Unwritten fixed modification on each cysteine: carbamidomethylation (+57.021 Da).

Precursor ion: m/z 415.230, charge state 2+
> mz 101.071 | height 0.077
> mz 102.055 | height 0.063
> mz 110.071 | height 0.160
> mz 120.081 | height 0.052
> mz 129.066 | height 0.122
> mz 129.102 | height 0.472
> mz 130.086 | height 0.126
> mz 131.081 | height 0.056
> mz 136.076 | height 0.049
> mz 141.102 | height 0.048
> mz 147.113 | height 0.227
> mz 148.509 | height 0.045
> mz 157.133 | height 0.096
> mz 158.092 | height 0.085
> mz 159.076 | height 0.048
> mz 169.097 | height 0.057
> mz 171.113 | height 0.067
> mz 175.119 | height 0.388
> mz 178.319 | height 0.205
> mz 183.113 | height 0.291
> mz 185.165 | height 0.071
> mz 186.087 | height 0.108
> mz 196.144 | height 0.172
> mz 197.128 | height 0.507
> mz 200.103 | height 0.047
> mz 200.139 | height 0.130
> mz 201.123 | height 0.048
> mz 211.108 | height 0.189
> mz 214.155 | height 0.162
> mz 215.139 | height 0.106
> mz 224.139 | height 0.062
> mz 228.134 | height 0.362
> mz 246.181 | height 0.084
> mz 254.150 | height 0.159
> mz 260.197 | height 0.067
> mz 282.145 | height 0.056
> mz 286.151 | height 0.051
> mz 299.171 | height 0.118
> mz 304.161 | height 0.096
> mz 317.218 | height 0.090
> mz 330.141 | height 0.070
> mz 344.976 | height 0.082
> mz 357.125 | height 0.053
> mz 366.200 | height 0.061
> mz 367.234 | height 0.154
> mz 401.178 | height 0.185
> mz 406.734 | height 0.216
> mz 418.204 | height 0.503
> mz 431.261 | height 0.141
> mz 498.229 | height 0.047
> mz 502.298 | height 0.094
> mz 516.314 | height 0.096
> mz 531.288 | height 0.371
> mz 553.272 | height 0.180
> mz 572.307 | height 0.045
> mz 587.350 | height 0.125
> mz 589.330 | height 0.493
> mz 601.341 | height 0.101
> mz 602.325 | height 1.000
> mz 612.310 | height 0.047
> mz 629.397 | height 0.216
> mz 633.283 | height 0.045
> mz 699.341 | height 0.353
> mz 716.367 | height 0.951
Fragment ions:
* 175.119 = y1
* 304.161 = y2
* 418.204 = y3
* 531.288 = y4
* 602.325 = y5
* 716.367 = y6
* 228.134 = b2
* 299.171 = b3
* 158.092 = y1-NH3
* 286.151 = y2-H2O
* 401.178 = y3-NH3
* 699.341 = y6-NH3
* 211.108 = b2-NH3
* 282.145 = b3-NH3
* 200.139 = a2
* 186.087 = int. NA
* 102.055 = imm. E
Sequence: LNALNER (98%)
Chemical formula: C34H60N12O12; Matched intensity: 45%; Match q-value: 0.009; Measured neutral mass: 828.445 Da; Residues whose order the peaks leave open: none

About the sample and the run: Sample conditions: organism: Homo sapiens; method: Orbitrap Fusion Lumos, trypsin digest, EThcD. Protease used: trypsin. Fragmentation = HCD.